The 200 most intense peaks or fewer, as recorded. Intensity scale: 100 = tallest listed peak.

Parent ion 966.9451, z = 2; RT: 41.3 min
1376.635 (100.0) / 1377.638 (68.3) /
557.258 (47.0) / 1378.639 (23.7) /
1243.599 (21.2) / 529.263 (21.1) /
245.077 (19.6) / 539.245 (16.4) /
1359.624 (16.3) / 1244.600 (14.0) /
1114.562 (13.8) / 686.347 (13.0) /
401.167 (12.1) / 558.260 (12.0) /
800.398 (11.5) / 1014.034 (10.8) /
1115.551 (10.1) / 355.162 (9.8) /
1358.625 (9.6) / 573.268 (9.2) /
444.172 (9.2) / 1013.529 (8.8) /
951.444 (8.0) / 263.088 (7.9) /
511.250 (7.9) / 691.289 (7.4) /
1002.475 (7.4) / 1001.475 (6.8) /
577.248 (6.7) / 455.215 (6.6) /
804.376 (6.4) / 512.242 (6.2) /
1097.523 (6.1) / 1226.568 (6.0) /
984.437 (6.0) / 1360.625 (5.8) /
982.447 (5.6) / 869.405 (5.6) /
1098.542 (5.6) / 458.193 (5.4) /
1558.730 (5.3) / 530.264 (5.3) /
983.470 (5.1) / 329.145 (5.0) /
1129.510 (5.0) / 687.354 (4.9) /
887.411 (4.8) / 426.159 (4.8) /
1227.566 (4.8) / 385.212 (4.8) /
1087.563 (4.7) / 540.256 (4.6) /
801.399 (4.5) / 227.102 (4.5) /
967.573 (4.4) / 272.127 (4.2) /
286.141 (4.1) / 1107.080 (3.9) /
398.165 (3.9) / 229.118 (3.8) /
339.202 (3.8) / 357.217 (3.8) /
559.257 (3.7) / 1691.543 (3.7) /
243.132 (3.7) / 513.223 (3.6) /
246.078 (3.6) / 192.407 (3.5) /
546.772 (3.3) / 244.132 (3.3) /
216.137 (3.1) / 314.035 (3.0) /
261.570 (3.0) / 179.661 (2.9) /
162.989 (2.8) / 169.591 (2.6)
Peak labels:
- 263.088: y2
- 577.248: y6
- 691.289: y7
- 804.376: y8
- 951.444: y9
- 1376.635: y13
- 286.141: b3
- 401.167: b4
- 458.193: b5
- 557.258: b6
- 982.447: b10
- 1129.510: b11
- 245.077: y2-18
- 1358.625: y13-18
- 539.245: b6-18
- 529.263: a6
- 227.102: PE internal
- 229.118: DL internal
- 243.132: IE internal
- 272.127: DGV internal
- 329.145: EQA internal
- 355.162: PEQ internal
- 385.212: LDGV internal
- 573.268: PEQAF internal
- 686.347: PEQAFL internal
- 246.078: y2-18 iso1
- 530.264: a6 iso1
- 558.260: b6 iso1
- 687.354: PEQAFL internal iso1
- 1377.638: y13 iso1
- 1378.639: y13 iso2
Ranked matches: {"GDLDGVPEQAFLNSGGIED": "firm, 99%"}
Modified residues: none
Elemental formula: C82H125N21O33
Mass error: +0.4 ppm
Bond coverage: 9 of 18
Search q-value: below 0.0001
Observed mass: 1931.876 Da
Cleavage: one end was not made by the enzyme
Residues the ladder does not order: G1-L3, P7-A10, S14-I17, E18-D19

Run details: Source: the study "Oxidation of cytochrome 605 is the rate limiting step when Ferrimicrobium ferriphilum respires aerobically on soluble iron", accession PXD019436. The sample was sourced from Ferrimicrobium acidiphilum DSM 19497. Sample details: strain: DSM 19497; material: cells. Protein digestion was performed with trypsin. Which instrument and fragmentation? Orbitrap Fusion and HCD.